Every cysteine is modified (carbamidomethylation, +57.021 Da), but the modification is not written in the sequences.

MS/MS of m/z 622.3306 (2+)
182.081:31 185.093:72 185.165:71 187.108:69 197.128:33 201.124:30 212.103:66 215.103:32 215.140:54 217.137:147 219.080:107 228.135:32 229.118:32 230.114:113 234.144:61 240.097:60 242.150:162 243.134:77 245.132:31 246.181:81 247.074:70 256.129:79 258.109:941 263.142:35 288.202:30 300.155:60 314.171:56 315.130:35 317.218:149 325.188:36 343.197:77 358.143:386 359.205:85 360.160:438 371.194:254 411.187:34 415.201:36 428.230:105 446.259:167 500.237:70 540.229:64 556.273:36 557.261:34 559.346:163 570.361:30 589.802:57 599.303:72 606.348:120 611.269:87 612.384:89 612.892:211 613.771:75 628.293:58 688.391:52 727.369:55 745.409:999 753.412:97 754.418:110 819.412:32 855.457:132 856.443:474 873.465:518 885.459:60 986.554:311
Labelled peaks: y2 +VK at 246.18 | y3 +A at 317.22 | y4 +E at 446.26 | y5 +L at 559.35 | y6 +E at 688.39 | y7 +G at 745.41 | y8 +Q at 873.47 | y9 +L at 986.55 | b2 +[+43.0058]-DV at 258.11 | b3 +L at 371.19 | b5 +QG at 556.27 | y8-H2O at 855.46 | y8-NH3 at 856.44 | y8-H2O(2+) at 428.23 | b2-H2O at 240.10 | a2 at 230.11 | a3 at 343.20 | int. EL-CO at 215.14 | int. LQ at 242.15 | int. EL at 243.13 | int. GEL at 300.16 | int. LEA at 314.17 | int. QGE at 315.13
Interpretation: [+43.0058]-DVLQGELEAVK
Confidence in the match: 99%
Other possibilities: none
Formula: C53H90N14O20 | Monoisotopic mass: 1242.6456 Da | Precursor mass error: +0.9 ppm | Intensity explained: 60% | Source protein: C-Jun-amino-terminal kinase-interacting protein 4 (SPAG9, O60271) | Protein positions: 446-456 | Precursor neutral mass: 1242.647 Da | Order not fixed by the main ion series: D1-V2, V10-K11

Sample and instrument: The sample is from Homo sapiens. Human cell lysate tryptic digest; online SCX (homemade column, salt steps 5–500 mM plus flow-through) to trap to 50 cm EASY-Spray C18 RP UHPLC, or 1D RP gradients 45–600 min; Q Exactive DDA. Protease for the digest: trypsin. The fragmentation method was HCD.